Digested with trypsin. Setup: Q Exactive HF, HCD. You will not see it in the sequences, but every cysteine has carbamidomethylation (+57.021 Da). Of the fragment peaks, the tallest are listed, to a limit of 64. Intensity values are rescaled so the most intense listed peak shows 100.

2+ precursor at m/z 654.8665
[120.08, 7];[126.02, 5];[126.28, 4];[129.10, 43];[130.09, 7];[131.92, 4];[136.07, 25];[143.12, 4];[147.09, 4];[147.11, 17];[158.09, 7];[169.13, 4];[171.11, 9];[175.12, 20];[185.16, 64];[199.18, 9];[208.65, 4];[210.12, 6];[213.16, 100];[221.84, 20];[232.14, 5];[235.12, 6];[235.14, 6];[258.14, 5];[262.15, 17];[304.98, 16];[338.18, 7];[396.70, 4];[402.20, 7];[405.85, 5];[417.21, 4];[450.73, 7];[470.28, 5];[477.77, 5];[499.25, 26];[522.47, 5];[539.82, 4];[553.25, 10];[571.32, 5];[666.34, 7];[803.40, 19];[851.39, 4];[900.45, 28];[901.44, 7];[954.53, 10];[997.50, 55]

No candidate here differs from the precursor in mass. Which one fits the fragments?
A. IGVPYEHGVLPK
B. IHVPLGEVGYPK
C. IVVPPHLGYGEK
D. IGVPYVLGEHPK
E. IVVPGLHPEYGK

Answer C: IVVPPHLGYGEK.

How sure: almost certain, 99%
Ions assigned: 147.11 -> y1; 553.25 -> y5; 666.34 -> y6; 803.40 -> y7; 402.20 -> y7++; 900.45 -> y8; 450.73 -> y8++; 997.50 -> y9; 499.25 -> y9++; 213.16 -> b2; 129.10 -> y1-H2O; 130.09 -> y1-NH3; 258.14 -> y2-H2O; 185.16 -> a2; 143.12 -> internal-LG-CO; 171.11 -> internal-LG; 235.12 -> internal-PH; 136.07 -> Y immonium